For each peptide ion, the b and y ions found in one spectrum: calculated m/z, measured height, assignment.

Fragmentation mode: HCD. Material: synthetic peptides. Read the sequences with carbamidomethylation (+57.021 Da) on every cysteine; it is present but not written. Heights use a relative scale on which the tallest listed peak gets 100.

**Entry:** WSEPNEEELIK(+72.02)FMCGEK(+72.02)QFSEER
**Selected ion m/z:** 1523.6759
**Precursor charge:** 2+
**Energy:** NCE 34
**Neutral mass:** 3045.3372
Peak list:
(175.1190 94) [y1]
(304.1616 31) [y2]
(520.2361 56) [y4]
(614.2569 100) [b5]
(795.3632 58) [y6]
(995.4792 42) [y7]
(1181.5433 72) [y9]

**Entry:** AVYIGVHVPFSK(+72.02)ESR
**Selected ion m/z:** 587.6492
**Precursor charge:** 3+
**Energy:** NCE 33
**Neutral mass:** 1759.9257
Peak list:
(171.1128 20) [b2]
(175.1190 13) [y1]
(262.1510 5) [y2]
(334.1761 13) [b3]
(391.1936 3) [y3]
(461.7351 6) [y7²⁺]
(542.3029 6) [b10²⁺]
(579.7988 6) [y9²⁺]
(657.8437 6) [y11²⁺]
(678.3417 6) [y5]
(714.3857 5) [y12²⁺]
(795.9174 13) [y13²⁺]
(825.4101 5) [y6]
(922.4629 100) [y7]
(1021.5313 14) [y8]
(1158.5902 10) [y9]
(1314.6801 5) [y11]

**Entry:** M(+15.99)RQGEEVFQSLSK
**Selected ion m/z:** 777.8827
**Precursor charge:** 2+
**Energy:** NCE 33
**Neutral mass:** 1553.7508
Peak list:
(147.1128 45) [y1]
(234.1448 100) [y2]
(304.1438 8) [b2]
(347.2289 27) [y3]
(423.6924 12) [b7²⁺]
(434.2609 50) [y4]
(497.2266 7) [b8²⁺]
(561.2559 11) [b9²⁺]
(562.3195 16) [y5]
(604.7719 18) [b10²⁺]
(618.2664 9) [b5]
(709.3879 19) [y6]
(747.3090 26) [b6]
(846.3774 85) [b7]
(937.4989 8) [y8]
(993.4459 44) [b8]
(1121.5044 19) [b9]
(1123.5630 10) [y10]
(1208.5365 21) [b10]
(1321.6205 18) [b11]
(1408.6526 10) [b12]

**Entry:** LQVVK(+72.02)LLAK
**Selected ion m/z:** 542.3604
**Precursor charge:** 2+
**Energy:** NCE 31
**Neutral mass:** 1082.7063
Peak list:
(147.1128 12) [y1]
(218.1499 14) [y2]
(242.1499 100) [b2]
(322.7207 1) [y5²⁺]
(331.2340 10) [y3]
(341.2183 14) [b3]
(372.2549 6) [y6²⁺]
(421.7891 1) [y7²⁺]
(433.7891 1) [b7²⁺]
(440.2867 2) [b4]
(444.3181 13) [y4]
(485.8184 1) [y8²⁺]
(640.4028 1) [b5]
(644.4341 26) [y5]
(743.5026 40) [y6]
(753.4869 1) [b6]
(842.5710 74) [y7]
(970.6295 5) [y8]

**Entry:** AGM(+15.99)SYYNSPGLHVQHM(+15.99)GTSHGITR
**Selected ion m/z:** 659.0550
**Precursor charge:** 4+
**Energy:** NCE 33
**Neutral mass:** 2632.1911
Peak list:
(129.0659 8) [b2]
(175.1190 32) [y1]
(276.1013 29) [b3]
(335.6852 11) [y6²⁺]
(363.1333 12) [b4]
(446.2722 20) [y4]
(581.9618 70) [y16³⁺]
(583.3311 28) [y5]
(610.9725 47) [y17³⁺]
(648.9868 23) [y18³⁺]
(703.3412 17) [y19³⁺]
(738.8599 39) [y13²⁺]
(823.9127 33) [y15²⁺]
(828.4323 27) [y8]
(872.4390 100) [y16²⁺]
(915.9550 46) [y17²⁺]
(972.9765 42) [y18²⁺]
(1054.5082 29) [y19²⁺]
(1339.6536 12) [y12]

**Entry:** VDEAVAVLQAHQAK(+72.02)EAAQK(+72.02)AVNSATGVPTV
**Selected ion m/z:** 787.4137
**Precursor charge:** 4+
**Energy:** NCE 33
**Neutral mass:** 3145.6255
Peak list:
(110.0706 4) [immonium H]
(118.0863 2) [y1]
(215.1026 20) [b2]
(219.1339 21) [y2]
(316.1867 100) [y3]
(344.1452 10) [b3]
(415.1823 28) [b4]
(415.2551 2) [y4]
(514.2507 9) [b5]
(585.2878 13) [b6]
(629.3337 3) [y18³⁺]
(684.3563 5) [b7]
(766.9070 4) [b14²⁺]
(831.4283 6) [b15²⁺]
(866.9468 7) [b16²⁺]
(902.4654 4) [b17²⁺]
(925.4989 3) [b9]
(966.4947 3) [b18²⁺]
(996.5360 3) [b10]
(1066.5527 10) [b19²⁺]
(1261.6536 5) [b12]
(1332.6907 5) [b13]
(1532.8068 5) [b14]
(1661.8494 3) [b15]
(1803.9236 3) [b17]
(1931.9822 3) [b18]